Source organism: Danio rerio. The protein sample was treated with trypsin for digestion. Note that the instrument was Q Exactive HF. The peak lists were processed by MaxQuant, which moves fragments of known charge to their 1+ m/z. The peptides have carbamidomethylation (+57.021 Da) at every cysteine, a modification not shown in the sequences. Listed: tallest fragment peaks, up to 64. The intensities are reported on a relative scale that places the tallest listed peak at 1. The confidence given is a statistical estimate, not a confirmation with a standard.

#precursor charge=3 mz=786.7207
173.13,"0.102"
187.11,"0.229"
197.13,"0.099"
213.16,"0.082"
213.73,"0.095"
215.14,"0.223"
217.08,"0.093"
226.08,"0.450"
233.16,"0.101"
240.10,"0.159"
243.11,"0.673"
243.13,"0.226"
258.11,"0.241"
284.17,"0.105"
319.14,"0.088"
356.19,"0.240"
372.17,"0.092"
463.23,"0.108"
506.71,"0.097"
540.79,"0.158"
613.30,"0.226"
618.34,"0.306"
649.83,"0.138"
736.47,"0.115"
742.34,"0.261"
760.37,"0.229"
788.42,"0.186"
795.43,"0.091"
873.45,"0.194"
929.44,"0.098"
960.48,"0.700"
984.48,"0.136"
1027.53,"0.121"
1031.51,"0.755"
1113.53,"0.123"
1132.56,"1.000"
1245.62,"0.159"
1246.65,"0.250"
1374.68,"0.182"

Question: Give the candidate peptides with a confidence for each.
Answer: NQLEQELEELTASLFEEAHK [99%]

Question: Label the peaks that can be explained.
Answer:
1132.56  y10
1031.51  y9
960.48  y8
243.11  b2
226.08  b2-NH3
742.34  b6
258.11  int EQ
356.19  b3
760.37  y6
243.13  int LE
613.30  b5
215.14  int LT
873.45  y7
1374.68  y12
240.10  int EQ-H2O
1245.62  y11
984.48  b8
1113.53  b9
284.17  y2
197.13  int LT-H2O
372.17  y6-NH3²⁺

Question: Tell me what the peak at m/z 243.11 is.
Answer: m/z 243.11 corresponds to b2, i.e. the first 2 residues (NQ), charge 1+.

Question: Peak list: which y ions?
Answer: y2, y6, y7, y8, y9, y10, y11 and y12.

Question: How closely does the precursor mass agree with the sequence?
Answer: Expected m/z 786.7202; deviation +0.7 ppm.